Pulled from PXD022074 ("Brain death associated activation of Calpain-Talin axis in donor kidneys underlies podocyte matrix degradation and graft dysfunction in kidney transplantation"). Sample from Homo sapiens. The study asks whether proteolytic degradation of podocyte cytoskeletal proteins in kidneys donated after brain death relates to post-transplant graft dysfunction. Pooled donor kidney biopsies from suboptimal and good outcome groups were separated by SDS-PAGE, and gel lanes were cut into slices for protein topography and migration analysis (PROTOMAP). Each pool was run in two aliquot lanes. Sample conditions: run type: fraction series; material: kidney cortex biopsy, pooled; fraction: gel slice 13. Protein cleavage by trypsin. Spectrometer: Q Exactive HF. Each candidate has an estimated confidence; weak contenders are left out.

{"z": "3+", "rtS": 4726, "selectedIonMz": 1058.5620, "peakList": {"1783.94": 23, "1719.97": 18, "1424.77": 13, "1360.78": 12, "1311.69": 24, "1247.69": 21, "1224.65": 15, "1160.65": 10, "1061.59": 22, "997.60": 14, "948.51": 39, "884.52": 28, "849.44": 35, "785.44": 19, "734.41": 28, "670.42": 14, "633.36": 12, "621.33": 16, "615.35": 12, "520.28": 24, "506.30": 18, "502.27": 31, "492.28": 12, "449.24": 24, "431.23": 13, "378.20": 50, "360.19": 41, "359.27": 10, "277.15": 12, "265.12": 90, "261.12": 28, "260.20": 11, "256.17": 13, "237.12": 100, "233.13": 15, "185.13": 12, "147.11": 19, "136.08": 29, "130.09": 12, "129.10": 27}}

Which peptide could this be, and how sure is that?
TYLAALETLDNGKPYVISYLVDLDM[Oxidation]VLK
Assignment confidence: 0.99

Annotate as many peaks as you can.
129.10 [y1-H2O+], 130.09 [y1-NH3+], 136.08 [imm Y], 147.11 [y1+], 185.13 [internal LA], 233.13 [internal PY-CO], 237.12 [a2+], 256.17 [internal LAA], 260.20 [y2+], 261.12 [internal PY], 265.12 [b2+], 277.15 [internal YL], 359.27 [y3+], 360.19 [b3-H2O+], 378.20 [b3+], 431.23 [b4-H2O+], 449.24 [b4+], 492.28 [a5+], 502.27 [b5-H2O+], 506.30 [y4+], 520.28 [b5+], 615.35 [b6-H2O+], 621.33 [y5+], 633.36 [b6+], 734.41 [y6+], 785.44 [y7-CH4SO+], 849.44 [y7+], 948.51 [y8+], 997.60 [y9-CH4SO+], 1061.59 [y9+], 1224.65 [y10+], 1247.69 [y11-CH4SO+], 1311.69 [y11+], 1360.78 [y12-CH4SO+], 1424.77 [y12+], 1719.97 [y15-CH4SO+], 1783.94 [y15+]

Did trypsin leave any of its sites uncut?
The peptide contains none.